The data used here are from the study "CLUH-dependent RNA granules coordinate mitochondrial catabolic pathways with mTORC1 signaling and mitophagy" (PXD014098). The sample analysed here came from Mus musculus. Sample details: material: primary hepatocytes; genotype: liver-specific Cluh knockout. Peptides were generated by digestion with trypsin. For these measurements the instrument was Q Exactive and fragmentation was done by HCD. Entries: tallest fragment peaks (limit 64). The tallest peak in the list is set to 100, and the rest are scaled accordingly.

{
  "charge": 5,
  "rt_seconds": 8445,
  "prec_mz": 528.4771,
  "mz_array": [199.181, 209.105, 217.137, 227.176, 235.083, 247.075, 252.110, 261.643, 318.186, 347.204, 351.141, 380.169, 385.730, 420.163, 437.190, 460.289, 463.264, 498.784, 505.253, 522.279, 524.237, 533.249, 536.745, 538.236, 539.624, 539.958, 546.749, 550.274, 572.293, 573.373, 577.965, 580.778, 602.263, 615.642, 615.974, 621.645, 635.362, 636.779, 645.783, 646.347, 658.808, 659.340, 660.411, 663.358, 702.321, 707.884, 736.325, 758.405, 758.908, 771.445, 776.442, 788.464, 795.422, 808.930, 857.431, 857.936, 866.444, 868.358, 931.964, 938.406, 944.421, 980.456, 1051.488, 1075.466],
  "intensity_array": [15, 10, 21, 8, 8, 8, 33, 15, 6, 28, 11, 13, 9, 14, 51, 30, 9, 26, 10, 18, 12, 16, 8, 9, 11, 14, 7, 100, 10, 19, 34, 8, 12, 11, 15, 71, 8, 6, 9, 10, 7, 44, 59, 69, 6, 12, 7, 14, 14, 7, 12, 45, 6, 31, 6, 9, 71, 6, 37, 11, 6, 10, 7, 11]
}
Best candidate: NHQGLLLMDTTFRDAHQSLLATR (very strong)
PTMs: none; Calculated monoisotopic mass: 2637.3446 Da; Error: +1.7 ppm; Precursor neutral mass: 2637.349 Da; Residues the ladder does not order: N1-H2, F12-D14, A21-R23
Annotation:
550.274 b_5
621.645 y_16³⁺
866.444 y_15²⁺
663.358 b_6
660.411 y_6
437.190 b_4
788.464 y_7
659.340 y_17³⁺
931.964 y_16²⁺
577.965 y_15³⁺
252.110 b_2
808.930 y_14²⁺
460.289 y_4
347.204 y_3
498.784 y_9²⁺
573.373 y_5
522.279 a_5
533.249 b_5-NH3
199.181 int. LL-CO
539.958 y_14³⁺ iso1
758.908 y_13²⁺ iso1
420.163 b_4-NH3
758.405 y_13²⁺
380.169 b_3
707.884 y_12²⁺
776.442 b_7
539.624 y_14³⁺
209.105 int. AH
385.730 y_7-H2O²⁺
857.936 y_15-NH3²⁺
463.264 y_8²⁺
235.083 b_2-NH3
635.362 a_6
247.075 int. MD
227.176 int. LL
857.431 b_15²⁺